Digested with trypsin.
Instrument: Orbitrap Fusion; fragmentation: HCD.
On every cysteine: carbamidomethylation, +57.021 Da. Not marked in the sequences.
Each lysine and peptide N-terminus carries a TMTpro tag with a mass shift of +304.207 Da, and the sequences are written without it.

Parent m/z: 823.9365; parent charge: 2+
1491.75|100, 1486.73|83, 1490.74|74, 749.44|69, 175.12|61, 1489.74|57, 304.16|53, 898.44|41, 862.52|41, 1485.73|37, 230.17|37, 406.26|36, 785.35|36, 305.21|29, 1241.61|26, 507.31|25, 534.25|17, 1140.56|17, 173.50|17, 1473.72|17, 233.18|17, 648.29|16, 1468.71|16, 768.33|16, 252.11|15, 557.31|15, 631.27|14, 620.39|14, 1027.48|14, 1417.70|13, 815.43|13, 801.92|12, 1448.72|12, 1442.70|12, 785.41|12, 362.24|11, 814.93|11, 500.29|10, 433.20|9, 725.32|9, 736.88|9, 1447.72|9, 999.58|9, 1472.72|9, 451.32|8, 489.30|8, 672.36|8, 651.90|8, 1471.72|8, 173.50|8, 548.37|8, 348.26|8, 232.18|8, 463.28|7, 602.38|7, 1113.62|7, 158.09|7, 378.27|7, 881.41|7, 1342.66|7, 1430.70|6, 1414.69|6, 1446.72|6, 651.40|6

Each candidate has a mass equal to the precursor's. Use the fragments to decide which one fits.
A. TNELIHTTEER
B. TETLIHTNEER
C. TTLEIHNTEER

Select C (TTLEIHNTEER).

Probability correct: 99%
Peak labels: 749.44 is b4, 175.12 is y1, 304.16 is y2, 898.44 is y7, 862.52 is b5, 406.26 is b1, 785.35 is y6, 305.21 is whole tag, 1241.61 is y10, 507.31 is b2, 534.25 is y4, 1140.56 is y9, 648.29 is y5, 768.33 is y6-NH3, 252.11 is HN internal, 557.31 is b7++, 631.27 is y5-NH3, 620.39 is b3, 1027.48 is y8, 815.43 is precursor-NH3++, 814.93 is precursor-H2O++, 500.29 is b6++, 433.20 is y3, 736.88 is b10++, 999.58 is b6, 489.30 is b2-H2O, 672.36 is b9++, 602.38 is b3-H2O, 1113.62 is b7, 158.09 is y1-NH3, 378.27 is a1, 881.41 is y7-NH3